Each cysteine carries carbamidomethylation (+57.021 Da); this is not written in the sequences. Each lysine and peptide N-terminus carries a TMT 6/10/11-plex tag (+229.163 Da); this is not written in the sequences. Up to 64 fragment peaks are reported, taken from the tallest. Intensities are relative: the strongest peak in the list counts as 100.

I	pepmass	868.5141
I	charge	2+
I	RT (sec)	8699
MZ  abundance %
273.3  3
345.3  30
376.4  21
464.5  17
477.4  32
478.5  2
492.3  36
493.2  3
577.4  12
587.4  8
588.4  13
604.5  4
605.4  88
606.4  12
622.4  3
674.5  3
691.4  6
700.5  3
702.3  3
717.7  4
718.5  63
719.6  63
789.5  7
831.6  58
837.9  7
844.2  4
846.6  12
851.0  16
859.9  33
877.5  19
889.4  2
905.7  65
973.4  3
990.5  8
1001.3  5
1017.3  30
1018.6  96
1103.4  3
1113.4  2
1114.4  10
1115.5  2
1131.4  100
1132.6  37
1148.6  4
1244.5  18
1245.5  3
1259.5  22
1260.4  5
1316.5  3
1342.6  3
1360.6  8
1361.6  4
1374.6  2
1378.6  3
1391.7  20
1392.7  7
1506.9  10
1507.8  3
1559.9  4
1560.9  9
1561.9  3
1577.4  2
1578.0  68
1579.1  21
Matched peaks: 376.4 is y1, 477.4 is y2, 718.5 is y4, 831.6 is y5, 1244.5 is y8, 1391.7 is y9, 345.3 is b1, 492.3 is b2, 719.6 is b4, 905.7 is b5, 1018.6 is b6, 1259.5 is b8, 1360.6 is b9, 700.5 is y4-H2O, 702.3 is b4-NH3, 464.5 is a2, 577.4 is a3, 691.4 is a4, 877.5 is a5, 990.5 is a6, 587.4 is b3-H2O or y3-H2O, 588.4 is y3-NH3 or b3-NH3, 605.4 is y3 or b3, 859.9 is p-H2O(2+), 478.5 is y2 isotope, 493.2 is b2 isotope, 1245.5 is y8 isotope, 1260.4 is b8 isotope, 1361.6 is b9 isotope, 1392.7 is y9 isotope
First choice: DFINWLIQTK (0.99)
Elemental formula: C77[13C]8H132N16[15N]2O20; Monoisotopic mass: 1735.0074 Da; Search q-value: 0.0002; Protein: Pro-glucagon (GCG, P01275); Protein positions: 166-175; Taxon: Homo sapiens; Precursor neutral mass: 1735.014 Da

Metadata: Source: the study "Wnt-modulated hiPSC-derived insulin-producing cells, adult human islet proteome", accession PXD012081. The sample originates from Homo sapiens. Conditions of this sample: run type: fraction series; material: hiPSC-derived pancreatic endocrine cells and adult pancreatic islets (mixed in TMT pool); extract: basic pH reversed-phase peptide fraction. The enzyme used for digestion was trypsin. Measured on Orbitrap Fusion (CID). Fragments were measured at unit resolution, so match them within 0.5 m/z.